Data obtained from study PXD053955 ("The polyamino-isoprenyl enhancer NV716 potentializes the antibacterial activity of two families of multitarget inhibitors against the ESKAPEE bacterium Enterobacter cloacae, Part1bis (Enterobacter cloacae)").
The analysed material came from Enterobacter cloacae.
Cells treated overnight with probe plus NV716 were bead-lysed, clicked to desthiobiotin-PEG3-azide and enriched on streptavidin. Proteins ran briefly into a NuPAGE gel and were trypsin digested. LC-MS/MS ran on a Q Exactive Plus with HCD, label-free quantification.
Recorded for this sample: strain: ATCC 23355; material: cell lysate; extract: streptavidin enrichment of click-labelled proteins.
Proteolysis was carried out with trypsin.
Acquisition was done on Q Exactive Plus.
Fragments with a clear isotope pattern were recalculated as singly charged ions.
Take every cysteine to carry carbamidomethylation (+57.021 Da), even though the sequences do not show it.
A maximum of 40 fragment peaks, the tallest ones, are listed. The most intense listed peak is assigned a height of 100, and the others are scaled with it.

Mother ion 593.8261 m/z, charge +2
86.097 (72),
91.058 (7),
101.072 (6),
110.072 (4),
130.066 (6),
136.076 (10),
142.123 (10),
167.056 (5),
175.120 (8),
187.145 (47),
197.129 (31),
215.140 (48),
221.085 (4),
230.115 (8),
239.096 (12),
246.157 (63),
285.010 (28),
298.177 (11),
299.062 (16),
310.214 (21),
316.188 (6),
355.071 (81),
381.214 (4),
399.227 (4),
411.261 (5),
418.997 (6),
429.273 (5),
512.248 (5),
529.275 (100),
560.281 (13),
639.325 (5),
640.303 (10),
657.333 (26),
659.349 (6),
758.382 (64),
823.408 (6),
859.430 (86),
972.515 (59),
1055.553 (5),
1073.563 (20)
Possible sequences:
  ITLTTQPADAR - 0.99
Modified residues: none
Calculated monoisotopic mass: 1185.6354 Da
Bonds covered: 8 of 10
Protein: Peptidase B (pepB, A0A427KIS4)
Residues: 7-17
Peak identities:
m/z 175.12: y(1)+
m/z 246.16: y(2)+
m/z 529.28: y(5)+
m/z 657.33: y(6)+
m/z 758.38: y(7)+
m/z 859.43: y(8)+
m/z 972.52: y(9)+
m/z 1073.56: y(10)+
m/z 215.14: b(2)+
m/z 429.27: b(4)+
m/z 512.25: y(5)-NH3+
m/z 639.33: y(6)-H2O+
m/z 640.30: y(6)-NH3+
m/z 1055.55: y(10)-H2O+
m/z 197.13: b(2)-H2O+
m/z 310.21: b(3)-H2O+
m/z 411.26: b(4)-H2O+
m/z 187.15: a(2)+
m/z 230.12: internal-TQ
m/z 298.18: internal-TLT-H2O
m/z 316.19: internal-TLT
m/z 86.10: imm. L/I
m/z 101.07: imm. Q